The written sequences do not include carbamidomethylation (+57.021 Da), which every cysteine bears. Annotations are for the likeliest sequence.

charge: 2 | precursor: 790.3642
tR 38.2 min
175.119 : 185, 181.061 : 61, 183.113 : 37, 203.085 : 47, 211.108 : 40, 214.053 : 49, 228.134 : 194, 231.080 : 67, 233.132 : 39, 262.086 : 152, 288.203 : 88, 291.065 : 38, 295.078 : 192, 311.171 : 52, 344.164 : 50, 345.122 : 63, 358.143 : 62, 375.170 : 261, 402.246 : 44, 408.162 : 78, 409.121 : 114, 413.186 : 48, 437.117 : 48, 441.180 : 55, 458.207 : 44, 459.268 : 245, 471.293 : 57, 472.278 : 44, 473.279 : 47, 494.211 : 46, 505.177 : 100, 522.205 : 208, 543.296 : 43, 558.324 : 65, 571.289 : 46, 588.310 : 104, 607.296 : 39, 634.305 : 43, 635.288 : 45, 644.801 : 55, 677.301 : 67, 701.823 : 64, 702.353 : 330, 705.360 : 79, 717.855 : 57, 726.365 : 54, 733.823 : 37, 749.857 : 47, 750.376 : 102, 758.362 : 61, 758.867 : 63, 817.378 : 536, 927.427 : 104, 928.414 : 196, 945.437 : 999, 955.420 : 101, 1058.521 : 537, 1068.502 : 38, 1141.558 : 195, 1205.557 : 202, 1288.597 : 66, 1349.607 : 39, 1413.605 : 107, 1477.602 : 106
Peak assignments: 175.119: y_1; 288.203: y_2; 402.246: y_3; 459.268: y_4; 588.310: y_5; 702.353: y_6; 817.378: y_7; 945.437: y_8; 1058.521: y_9; 1205.557: y_10; 733.823: y_12++; 228.134: b_2; 375.170: b_3; 522.205: b_4; 635.288: b_5; 927.427: y_8-H2O; 928.414: y_8-NH3; 1141.558: y_10-CH4SO; 1288.597: y_11-CH4SO; 701.823: y_12-CH4SO++; 211.108: b_2-NH3; 311.171: b_3-CH4SO; 358.143: b_3-NH3; 458.207: b_4-CH4SO; 505.177: b_4-NH3; 571.289: b_5-CH4SO; 494.211: a_4; 607.296: a_5; 758.362: p-CH4SO++; 262.086: int. NM(+15.99); 295.078: int. M(+15.99)M(+15.99); 408.162: int. M(+15.99)M(+15.99)I; 409.121: int. NM(+15.99)M(+15.99); 758.867: p-CH4SO++ isotope
Best candidate: INM(+15.99)M(+15.99)IQDNEGNIR
Reliability: secure
Formula: C62H106N20O24S2
Error: +0.5 ppm
Backbone bonds with an ion: 12 of 12
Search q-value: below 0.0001
From protein: AP-3 complex subunit delta (EHI_164810, C4M1X4)
Protein positions: 306-318
Organism: Entamoeba histolytica
Observed mass: 1578.714 Da

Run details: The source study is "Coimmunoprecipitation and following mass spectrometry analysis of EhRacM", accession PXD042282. The sample comes from Entamoeba histolytica HM-1:IMSS. Recorded for this sample: strain: HM-1:IMSS; material: trophozoites; genotype: HA-EhRacM overexpression; treatment: DSP crosslinking; medium: BIS medium; extract: anti-HA co-immunoprecipitation eluate. Enzymatic digestion was performed using trypsin. For these measurements the instrument was Orbitrap Fusion Lumos.